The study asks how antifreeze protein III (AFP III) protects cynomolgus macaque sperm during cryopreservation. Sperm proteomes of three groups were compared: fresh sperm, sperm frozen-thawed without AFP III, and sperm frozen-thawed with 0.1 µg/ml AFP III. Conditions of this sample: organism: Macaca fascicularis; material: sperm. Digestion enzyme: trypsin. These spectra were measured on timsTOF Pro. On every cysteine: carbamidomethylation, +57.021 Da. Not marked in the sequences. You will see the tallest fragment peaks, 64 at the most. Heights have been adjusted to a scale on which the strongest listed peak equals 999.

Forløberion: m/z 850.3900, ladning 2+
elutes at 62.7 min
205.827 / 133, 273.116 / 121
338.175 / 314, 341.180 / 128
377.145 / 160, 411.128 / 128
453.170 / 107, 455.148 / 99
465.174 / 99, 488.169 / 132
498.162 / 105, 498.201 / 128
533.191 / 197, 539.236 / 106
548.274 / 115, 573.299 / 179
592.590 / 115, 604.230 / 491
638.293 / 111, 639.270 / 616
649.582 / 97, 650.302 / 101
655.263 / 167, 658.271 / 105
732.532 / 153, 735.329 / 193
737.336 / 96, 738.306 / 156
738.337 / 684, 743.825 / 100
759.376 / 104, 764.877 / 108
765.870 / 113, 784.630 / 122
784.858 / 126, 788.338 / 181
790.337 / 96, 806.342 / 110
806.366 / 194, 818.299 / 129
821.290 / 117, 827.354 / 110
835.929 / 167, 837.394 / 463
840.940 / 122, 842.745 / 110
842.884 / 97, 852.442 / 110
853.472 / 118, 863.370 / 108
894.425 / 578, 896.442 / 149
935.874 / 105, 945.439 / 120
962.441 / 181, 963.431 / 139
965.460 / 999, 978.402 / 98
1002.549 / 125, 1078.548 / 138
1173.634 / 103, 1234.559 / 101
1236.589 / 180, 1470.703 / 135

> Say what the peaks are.
* 338.175 = y(2) +YR
* 639.270 = y(5) +EGD
* 738.337 = y(6) +V
* 837.394 = y(7) +V
* 894.425 = y(8) +G
* 965.460 = y(9) +A
* 1078.548 = y(10) +I
* 1236.589 = y(12) +SA
* 1470.703 = y(14) +FS
* 377.145 = b(3) +DNF
* 735.329 = b(7)
* 806.366 = b(8) +A
* 863.370 = b(9) +G
* 962.441 = b(10) +V
* 533.191 = b(5)-H2O
* 604.230 = b(6)-H2O
* 788.338 = b(8)-H2O
* 945.439 = b(10)-NH3

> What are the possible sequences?
DNFSSAIAGVVEGDYR (prob. 99%)

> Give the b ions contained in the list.
b3, b7, b8, b9 and b10.